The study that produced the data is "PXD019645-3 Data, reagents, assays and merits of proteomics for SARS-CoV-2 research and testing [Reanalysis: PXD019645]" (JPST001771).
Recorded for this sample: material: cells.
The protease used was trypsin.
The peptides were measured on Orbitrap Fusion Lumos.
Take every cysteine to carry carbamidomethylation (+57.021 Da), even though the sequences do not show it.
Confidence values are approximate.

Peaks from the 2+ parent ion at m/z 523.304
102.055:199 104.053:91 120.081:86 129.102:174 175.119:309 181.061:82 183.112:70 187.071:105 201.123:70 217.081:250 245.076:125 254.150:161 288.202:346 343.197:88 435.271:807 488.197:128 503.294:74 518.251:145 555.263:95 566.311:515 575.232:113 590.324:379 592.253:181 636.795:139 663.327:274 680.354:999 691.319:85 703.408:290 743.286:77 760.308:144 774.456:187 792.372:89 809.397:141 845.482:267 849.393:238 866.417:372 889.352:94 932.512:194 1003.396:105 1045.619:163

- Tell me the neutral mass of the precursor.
  Computed: 1044.593 Da. Method: (m/z − 1.00728) × 2.

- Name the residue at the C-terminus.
  Arginine (R).

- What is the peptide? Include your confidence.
  LSAALSSLQR
How sure: 99%

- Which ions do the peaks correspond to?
  175.119,y1
503.294,y4
590.324,y5
703.408,y6
845.482,y8
932.512,y9
201.123,b2
343.197,b4
183.112,b2-H2O
254.150,b3-H2O
Further peaks fit a co-eluting peptide: DEKDSQGENMFLR, 3+, precursor 523.57. Ions: b2 245.076, y2 288.202, y3 435.271, b4 488.197, y4 566.311, b5 575.232, y5 680.354, b7 760.308, y6 809.397, y7 866.417, b8 889.352, b9 1003.396